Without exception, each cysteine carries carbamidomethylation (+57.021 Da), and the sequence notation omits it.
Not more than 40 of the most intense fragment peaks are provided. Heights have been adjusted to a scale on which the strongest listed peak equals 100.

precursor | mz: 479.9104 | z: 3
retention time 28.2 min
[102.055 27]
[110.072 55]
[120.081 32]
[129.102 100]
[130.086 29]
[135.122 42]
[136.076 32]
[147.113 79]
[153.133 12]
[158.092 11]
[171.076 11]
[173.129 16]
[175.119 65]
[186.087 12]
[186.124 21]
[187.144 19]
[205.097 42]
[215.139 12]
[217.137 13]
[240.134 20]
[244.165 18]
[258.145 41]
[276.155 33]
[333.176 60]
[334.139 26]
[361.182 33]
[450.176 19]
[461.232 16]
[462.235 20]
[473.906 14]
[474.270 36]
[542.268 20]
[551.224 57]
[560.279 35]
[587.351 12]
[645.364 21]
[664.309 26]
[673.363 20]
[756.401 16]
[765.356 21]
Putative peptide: RQSTSLTLTCDR
Confidence in the match: high, 99%
Alternative assignments: none in contention
Mass error: +3.6 ppm | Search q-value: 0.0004 | Protein: Neutrophilic granule protein (Ngp, O08692) | Protein positions: 106-117 | Precursor neutral mass: 1436.709 Da
Assigned peaks: y1 at 175.119, y3 at 450.176, y4 at 551.224, y5 at 664.309, y6 at 765.356, b5 at 560.279, b6 at 673.363, y1-NH3 at 158.092, b5-H2O at 542.268, b7-H2O at 756.401, a6 at 645.364, precursor-H2O^3+ at 473.906

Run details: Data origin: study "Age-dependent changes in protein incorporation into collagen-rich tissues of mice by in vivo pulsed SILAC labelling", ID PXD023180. Sample: Mus musculus. Sample details: treatment: pulsed SILAC heavy lysine diet. Protein cleavage by trypsin. MS/MS fragmentation: HCD.